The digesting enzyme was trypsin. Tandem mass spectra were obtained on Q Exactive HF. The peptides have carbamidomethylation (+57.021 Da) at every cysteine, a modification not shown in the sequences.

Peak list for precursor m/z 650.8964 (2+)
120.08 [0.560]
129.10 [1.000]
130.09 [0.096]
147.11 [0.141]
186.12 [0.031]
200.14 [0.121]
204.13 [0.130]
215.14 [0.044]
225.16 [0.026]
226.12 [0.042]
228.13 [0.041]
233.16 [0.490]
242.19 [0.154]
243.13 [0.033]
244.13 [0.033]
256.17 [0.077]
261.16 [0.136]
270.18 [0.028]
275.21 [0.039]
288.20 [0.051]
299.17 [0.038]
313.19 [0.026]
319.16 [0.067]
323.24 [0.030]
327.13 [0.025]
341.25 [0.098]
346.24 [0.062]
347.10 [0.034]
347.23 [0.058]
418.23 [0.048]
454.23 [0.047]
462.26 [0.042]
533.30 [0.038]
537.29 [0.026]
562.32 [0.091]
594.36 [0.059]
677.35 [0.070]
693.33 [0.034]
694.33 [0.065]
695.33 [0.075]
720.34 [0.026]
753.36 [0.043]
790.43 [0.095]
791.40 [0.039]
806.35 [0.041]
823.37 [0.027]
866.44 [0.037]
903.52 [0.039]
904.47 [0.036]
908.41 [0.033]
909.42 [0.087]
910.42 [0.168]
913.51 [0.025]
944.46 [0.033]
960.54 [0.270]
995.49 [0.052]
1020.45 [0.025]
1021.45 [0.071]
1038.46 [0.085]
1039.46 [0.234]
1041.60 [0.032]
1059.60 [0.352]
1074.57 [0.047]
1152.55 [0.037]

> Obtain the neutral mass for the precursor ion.
It is 1299.778 Da, since (m/z − 1.00728) × 2 gives that value.

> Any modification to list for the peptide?
No modifications to list.

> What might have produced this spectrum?
LKVGLLDTDAKK
Confidence: confident, 99%
Also possible: -

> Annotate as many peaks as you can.
y_1-H2O 129.10, y_10 1059.60, y_9 960.54, b_2 242.19, y_1 147.11, b_3 341.25, y_1-NH3 130.09, y_7 790.43, y_5 562.32, y_6 677.35, y_3 346.24, y_8 903.52, y_2 275.21, y_10-H2O 1041.60, b_3-H2O 323.24, internal VGL 270.18, b_2-NH3 225.16